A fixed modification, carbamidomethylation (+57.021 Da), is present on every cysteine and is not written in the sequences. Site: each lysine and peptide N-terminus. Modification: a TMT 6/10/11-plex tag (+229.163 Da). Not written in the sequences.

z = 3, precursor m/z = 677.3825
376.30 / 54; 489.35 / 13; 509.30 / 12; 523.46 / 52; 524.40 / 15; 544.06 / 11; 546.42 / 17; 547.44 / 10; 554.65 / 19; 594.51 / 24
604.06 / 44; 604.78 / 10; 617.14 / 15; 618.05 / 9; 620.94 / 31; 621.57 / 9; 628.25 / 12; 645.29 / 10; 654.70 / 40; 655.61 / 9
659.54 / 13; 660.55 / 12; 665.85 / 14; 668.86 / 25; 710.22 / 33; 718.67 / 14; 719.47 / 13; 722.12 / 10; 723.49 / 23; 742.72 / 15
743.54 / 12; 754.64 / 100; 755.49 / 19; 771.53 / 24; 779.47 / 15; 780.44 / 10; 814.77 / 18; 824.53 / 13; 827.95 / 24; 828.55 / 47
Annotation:
| m/z | ion |
|---|---|
| 754.64 | b13(2+) |
| 376.30 | y1 |
| 523.46 | y2 |
| 604.06 | y9(2+) or b10(2+) |
| 654.70 | b11(2+) |
| 710.22 | y11(2+) |
| 827.95 | b14(2+) |
| 594.51 | y3 |
| 723.49 | y4 |
| 554.65 | b9(2+) |
| 524.40 | y2 iso1 |
| 824.53 | y5 or b6 |
Best candidate: MGPPDPILGVTEAFK
Probability: 0.99
Formula: C88[13C]8H154N18[15N]2O25S
Theoretical neutral mass: 2029.1324 Da
Precursor error: -3.3 ppm
Bond coverage: 6 of 14
Protein: Aspartate aminotransferase, mitochondrial (GOT2, P00505)
Species: Homo sapiens
Measured neutral mass: 2029.126 Da
Specificity: one end was not made by the enzyme
Order not shown by the fragments: M1-P4, D5-G9, V10-T11

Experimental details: The biological source of the sample is Homo sapiens. The digesting enzyme was trypsin. The spectra come from Orbitrap Fusion Lumos, and fragmentation was by CID. Fragment masses are of low resolution, good to about 0.5 m/z.